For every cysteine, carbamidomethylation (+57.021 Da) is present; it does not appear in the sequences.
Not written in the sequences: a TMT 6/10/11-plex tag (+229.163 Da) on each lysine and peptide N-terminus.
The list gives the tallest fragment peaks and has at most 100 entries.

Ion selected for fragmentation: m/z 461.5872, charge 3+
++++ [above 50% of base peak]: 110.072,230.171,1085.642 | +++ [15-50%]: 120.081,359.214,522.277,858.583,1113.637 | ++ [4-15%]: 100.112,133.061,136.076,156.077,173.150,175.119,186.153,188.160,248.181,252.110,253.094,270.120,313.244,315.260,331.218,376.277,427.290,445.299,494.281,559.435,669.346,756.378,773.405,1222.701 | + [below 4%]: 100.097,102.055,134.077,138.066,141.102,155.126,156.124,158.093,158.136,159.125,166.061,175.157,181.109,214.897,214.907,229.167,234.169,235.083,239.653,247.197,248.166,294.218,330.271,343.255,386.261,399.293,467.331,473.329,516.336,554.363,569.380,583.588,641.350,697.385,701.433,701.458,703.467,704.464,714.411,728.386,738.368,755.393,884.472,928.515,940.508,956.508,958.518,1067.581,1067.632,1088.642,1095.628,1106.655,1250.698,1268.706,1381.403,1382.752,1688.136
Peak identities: y1 = 133.061; y2 = 270.120; y4 = 714.411; b1 = 359.214; b2 = 522.277; b3 = 669.346; b4 = 756.378; b5 = 1113.637; b6 = 1250.698; y2-H2O = 252.110; y2-NH3 = 253.094; y4-NH3 = 697.385; b4-H2O = 738.368; b5-H2O = 1095.628; a1 = 331.218; a2 = 494.281; a3 = 641.350; a4 = 728.386; a5 = 1085.642; a6 = 1222.701; p = 1382.752; internal SK-H2O = 427.290; internal SK = 445.299; immonium E = 102.055; immonium H = 110.072; immonium F = 120.081; immonium Y = 136.076; cleaved tag = 230.171
Putative peptide: EYFSKHN (near certain, 99%)
Modifications: only the fixed ones; Formula: C58[13C]8H97N13[15N]2O17; Calculated mass: 1381.7396 Da; Precursor mass error: +0.1 ppm; Matched intensity: 72%; Bonds covered: 6 of 6; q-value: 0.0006; Protein match: Peroxiredoxin-2 (PRDX2, P32119); Location: 192-198; Measured neutral mass: 1381.740 Da

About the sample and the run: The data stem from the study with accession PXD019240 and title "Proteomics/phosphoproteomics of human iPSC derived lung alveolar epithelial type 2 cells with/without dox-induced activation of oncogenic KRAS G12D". The sample was prepared from Homo sapiens. Sample details: strain: iPSC line with NKX2-1 GFP and SFTPC tdTomato reporters; material: iPSC-derived alveolar epithelial type 2 cells; genotype: doxycycline-inducible KRAS G12D in AAVS1; extract: whole proteome; tmt mix: doxycycline vs vehicle. Proteolysis was carried out with trypsin. Source instrument: Q Exactive HF-X. Multiply charged fragments may be listed at their singly charged m/z, since the data were charge-deconvoluted.